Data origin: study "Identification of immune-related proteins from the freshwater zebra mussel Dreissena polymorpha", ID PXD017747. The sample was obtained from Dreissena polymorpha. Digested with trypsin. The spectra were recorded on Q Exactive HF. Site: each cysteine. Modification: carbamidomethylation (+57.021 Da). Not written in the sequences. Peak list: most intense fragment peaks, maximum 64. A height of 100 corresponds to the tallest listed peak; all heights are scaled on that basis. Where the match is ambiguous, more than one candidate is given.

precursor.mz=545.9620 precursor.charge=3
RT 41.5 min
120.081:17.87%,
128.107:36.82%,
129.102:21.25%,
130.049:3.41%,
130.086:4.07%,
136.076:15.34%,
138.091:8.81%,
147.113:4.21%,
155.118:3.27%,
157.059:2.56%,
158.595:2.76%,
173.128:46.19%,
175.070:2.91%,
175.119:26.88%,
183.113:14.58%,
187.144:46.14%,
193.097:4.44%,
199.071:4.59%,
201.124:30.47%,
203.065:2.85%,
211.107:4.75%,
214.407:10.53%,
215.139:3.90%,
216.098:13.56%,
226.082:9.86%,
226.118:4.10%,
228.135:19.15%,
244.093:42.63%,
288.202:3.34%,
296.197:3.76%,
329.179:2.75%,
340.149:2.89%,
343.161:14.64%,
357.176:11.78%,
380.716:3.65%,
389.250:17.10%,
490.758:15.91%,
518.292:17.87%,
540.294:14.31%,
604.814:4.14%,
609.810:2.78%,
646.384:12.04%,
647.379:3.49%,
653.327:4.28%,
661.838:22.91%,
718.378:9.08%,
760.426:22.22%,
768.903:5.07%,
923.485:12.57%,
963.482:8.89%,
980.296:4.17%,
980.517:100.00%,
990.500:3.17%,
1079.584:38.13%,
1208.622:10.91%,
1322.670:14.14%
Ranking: {"VTINEVGYNKETIR": 0.99}
Molecular formula: C71H118N20O24
Calculated monoisotopic mass: 1634.8628 Da
Matched intensity: 81%
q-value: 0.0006
Source protein: Uncharacterized protein (DPMN_141142, A0A9D4JJM3)
Taxon: Dreissena polymorpha
Precursor neutral mass: 1634.864 Da
Order not fixed by the main ion series: none
Annotated peaks: 175.119 y1 +R | 288.202 y2 +I | 389.250 y3 +T | 518.292 y4 +E | 646.384 y5 +K | 760.426 y6 +N | 380.716 y6^2 | 923.485 y7 +Y | 980.517 y8 +G | 490.758 y8^2 | 1079.584 y9 +V | 540.294 y9^2 | 1208.622 y10 +E | 604.814 y10^2 | 1322.670 y11 +N | 661.838 y11^2 | 718.378 y12^2 +I | 768.903 y13^2 +T | 201.124 b2 +VT | 990.500 b9 | 963.482 y8-NH3 | 653.327 y11-NH3^2 | 183.113 b2-H2O | 296.197 b3-H2O | 173.128 a2 | 187.144 int TI-CO | 215.139 int TI | 216.098 int NE-CO | 226.082 int NE-H2O | 228.135 int IN | 244.093 int NE | 329.179 int TIN | 343.161 int NEV | 357.176 int INE | 136.076 imm. Y